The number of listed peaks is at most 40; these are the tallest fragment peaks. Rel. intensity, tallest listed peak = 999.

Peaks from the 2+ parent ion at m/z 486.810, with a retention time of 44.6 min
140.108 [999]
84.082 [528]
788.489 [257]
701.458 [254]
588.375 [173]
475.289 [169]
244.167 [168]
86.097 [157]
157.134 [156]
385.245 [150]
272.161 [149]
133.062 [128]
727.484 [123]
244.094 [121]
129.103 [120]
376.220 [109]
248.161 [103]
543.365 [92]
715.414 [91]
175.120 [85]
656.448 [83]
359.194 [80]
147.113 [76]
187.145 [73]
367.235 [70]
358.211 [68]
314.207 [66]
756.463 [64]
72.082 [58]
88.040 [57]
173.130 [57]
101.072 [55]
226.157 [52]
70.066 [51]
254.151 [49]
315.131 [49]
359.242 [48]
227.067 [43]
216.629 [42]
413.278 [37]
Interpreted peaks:
- 147.113: y_1
- 248.161: y_2
- 376.220: y_3
- 475.289: y_4
- 588.375: y_5
- 701.458: y_6
- 788.489: y_7
- 272.161: b_2
- 385.245: b_3
- 129.103: y_1-H2O
- 358.211: y_3-H2O
- 359.194: y_3-NH3
- 254.151: b_2-H2O
- 367.235: b_3-H2O
- 157.134: a_1
- 244.167: a_2
- 314.207: int. SLL
- 413.278: int. SLLV
- 72.082: imm. V
- 84.082: imm. K-NH3
- 86.097: imm. L/I
- 101.072: imm. Q
Best hit: K[Propionyl]SLLVQTK, probable
Modifications: propionylation on K1 | Matched intensity: 57% | Bonds covered: 7 of 7 | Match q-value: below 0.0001 | Organism: Homo sapiens | Neutral mass: 971.605 Da

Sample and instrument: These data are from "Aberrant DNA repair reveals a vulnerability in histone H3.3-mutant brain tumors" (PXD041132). This one is from Homo sapiens. Sample details: strain: U2OS; material: cells (histone gel bands from total extract). Proteolysis: trypsin. MS instrument: Q Exactive HF | fragmentation: HCD.